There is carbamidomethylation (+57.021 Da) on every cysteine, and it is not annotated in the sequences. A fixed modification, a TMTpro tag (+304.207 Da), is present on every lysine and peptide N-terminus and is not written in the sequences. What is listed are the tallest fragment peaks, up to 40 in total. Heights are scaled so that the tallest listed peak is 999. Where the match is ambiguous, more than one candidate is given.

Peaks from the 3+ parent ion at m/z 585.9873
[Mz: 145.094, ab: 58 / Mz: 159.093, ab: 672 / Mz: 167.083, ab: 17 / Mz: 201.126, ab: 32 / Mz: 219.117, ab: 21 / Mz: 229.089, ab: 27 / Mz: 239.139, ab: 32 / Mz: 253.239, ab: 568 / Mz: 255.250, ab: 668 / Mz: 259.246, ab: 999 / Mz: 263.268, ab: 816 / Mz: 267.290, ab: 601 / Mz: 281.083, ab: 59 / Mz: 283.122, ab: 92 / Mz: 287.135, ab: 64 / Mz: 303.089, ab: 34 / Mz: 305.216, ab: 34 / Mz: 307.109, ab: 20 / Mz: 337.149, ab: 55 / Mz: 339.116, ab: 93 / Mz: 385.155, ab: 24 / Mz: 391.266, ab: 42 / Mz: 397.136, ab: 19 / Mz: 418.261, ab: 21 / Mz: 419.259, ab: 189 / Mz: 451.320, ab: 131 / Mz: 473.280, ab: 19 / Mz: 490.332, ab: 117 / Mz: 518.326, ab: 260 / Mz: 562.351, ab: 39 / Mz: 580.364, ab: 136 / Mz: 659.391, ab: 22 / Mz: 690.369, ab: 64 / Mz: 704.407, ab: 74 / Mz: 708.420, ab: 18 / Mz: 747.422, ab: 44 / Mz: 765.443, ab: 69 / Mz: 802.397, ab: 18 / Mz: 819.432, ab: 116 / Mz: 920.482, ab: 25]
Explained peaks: y1 = 451.320; y2 = 580.364; y3 = 708.420; y4 = 765.443; b1 = 419.259; b2 = 518.326; b3 = 704.407; b4 = 819.432; b5 = 920.482; y2-H2O = 562.351; b4-NH3 = 802.397; a1 = 391.266; a2 = 490.332; W immonium = 159.093; intact tag = 305.216
Peptide: NVWDTAGQEK - very high, 99%
Formula: C65[13C]14H124N16[15N]4O24
Calculated monoisotopic mass: 1754.9448 Da
Precursor mass error: -2.7 ppm
Intensity explained: 30%
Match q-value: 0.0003
Neutral mass: 1754.940 Da

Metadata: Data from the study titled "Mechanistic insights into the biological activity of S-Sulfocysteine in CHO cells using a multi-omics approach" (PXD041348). The sample under study is from Cricetulus griseus. The sample: run type: fraction series; strain: CHO-K1 GS; material: cells; extract: tryptic peptides, high pH reversed-phase fraction; fraction: fraction 2. Protein cleavage by trypsin. What were the spectra measured on? timsTOF Pro.